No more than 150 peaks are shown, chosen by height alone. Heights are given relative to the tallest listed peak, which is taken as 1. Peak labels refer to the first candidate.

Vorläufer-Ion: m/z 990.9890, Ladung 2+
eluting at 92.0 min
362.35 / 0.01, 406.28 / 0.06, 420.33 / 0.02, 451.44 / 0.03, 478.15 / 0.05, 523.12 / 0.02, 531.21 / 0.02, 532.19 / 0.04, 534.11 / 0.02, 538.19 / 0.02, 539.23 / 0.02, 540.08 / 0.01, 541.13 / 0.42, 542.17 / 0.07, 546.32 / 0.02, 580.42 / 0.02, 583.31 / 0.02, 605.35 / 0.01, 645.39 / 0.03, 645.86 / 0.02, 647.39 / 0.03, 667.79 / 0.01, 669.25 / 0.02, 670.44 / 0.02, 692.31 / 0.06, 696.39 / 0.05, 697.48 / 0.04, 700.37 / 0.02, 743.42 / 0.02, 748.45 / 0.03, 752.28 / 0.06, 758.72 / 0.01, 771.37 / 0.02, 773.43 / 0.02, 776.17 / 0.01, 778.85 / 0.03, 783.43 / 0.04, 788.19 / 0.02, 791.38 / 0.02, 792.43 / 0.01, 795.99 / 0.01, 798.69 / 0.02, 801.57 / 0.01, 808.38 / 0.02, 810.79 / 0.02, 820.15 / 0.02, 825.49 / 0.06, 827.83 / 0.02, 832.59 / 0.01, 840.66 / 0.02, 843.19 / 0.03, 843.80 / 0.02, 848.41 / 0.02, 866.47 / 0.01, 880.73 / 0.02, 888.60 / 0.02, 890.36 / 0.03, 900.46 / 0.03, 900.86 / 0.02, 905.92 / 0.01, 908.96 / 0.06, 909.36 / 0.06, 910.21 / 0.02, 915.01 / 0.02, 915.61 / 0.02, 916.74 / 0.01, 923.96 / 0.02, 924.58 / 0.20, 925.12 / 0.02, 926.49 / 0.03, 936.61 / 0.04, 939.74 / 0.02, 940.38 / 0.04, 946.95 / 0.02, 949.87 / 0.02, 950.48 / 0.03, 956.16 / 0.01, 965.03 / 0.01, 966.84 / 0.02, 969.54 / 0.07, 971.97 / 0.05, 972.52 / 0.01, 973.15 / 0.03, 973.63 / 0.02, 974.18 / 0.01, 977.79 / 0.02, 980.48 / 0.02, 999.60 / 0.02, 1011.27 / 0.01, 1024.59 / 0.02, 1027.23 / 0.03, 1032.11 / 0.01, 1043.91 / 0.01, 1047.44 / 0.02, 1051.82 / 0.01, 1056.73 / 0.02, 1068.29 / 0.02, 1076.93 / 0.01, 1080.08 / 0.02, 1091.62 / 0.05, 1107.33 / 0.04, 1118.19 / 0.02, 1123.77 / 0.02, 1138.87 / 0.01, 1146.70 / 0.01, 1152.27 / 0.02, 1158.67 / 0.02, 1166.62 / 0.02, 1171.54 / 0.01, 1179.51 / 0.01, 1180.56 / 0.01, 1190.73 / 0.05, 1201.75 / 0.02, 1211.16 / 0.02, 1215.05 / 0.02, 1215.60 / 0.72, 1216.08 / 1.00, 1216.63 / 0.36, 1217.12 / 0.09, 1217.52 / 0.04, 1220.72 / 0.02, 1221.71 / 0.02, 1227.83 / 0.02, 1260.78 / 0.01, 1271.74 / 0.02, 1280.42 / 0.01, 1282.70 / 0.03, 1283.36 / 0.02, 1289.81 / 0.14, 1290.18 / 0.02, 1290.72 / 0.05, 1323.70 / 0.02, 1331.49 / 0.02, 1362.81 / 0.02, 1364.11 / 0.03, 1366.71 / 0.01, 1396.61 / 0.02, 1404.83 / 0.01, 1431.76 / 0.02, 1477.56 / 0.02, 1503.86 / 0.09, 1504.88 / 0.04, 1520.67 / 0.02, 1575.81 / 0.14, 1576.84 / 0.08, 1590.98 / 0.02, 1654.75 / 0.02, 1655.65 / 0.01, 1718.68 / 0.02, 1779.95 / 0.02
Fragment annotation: 478.15: y4; 692.31: y6 +DV; 890.36: y8 +VV; 1575.81: y14; 406.28: b1 +(+304.21)-T; 1091.62: b7; 1190.73: b8 +V; 1289.81: b9 +V; 1503.86: b11 +DV; 1590.98: b12 +S; 1504.88: b11 isotope; 1576.84: y14 isotope
Likeliest peptide: (+304.21)-TPEVTC(+57.02)VVVDVSQED (good, 85%)
Modifications: a TMTpro tag on the N-terminus and carbamidomethylation on C6; Precursor mass error: -2.4 ppm; Intensity explained: 12%; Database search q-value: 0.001; Neutral mass: 1979.963 Da

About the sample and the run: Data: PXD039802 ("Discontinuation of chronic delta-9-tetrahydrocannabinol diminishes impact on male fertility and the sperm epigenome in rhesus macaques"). The sample derives from Macaca mulatta. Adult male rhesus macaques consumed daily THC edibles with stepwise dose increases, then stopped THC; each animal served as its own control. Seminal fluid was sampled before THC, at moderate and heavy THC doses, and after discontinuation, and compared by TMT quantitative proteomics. Recorded for this sample: run type: fraction series; material: seminal fluid; mixed conditions: pre-THC, moderate THC, heavy THC and post-discontinuation samples plus pooled reference. Protease: trypsin. The instrument used was Orbitrap Fusion. The fragment scans are low resolution (about ±0.5 m/z).